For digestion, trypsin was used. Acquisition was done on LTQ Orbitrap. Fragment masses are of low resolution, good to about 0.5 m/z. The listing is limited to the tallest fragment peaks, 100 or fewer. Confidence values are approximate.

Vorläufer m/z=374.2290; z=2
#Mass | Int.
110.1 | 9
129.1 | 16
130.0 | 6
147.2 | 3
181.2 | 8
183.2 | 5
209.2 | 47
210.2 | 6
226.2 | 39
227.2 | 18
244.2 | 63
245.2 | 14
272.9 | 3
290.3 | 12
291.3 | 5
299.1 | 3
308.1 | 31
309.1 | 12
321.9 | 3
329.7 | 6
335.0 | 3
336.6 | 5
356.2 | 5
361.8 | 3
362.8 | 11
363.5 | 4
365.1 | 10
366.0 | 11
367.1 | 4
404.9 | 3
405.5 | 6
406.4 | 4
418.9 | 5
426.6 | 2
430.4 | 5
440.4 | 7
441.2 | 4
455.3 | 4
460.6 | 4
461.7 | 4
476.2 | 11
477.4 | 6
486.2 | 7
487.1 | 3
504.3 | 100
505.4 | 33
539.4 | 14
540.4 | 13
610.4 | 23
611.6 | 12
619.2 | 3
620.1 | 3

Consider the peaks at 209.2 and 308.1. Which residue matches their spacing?
The step is 98.9; valine (V) has residue mass 99.1 and matches it.

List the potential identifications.
HAVPVPK
Assignment confidence: 0.99
Other contenders: nothing close

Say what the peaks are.
b(5): 504.3
y(2): 244.2
b(2): 209.2
y(2)-H2O: 226.2
b(5) iso1: 505.4
b(3): 308.1
y(6): 610.4
y(1)-H2O: 129.1
y(5): 539.4
y(6) iso1: 611.6
b(3)-H2O: 290.3
prec-H2O^2: 365.1
a(2): 181.2
y(4): 440.4
y(1): 147.2

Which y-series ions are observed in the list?
y1, y2, y4, y5 and y6.

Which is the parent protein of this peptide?
Mitochondrial phosphate transporter (Os06g0210500, Q0DDP4), residues 251 to 257; it is shared, with other genes numbering 2.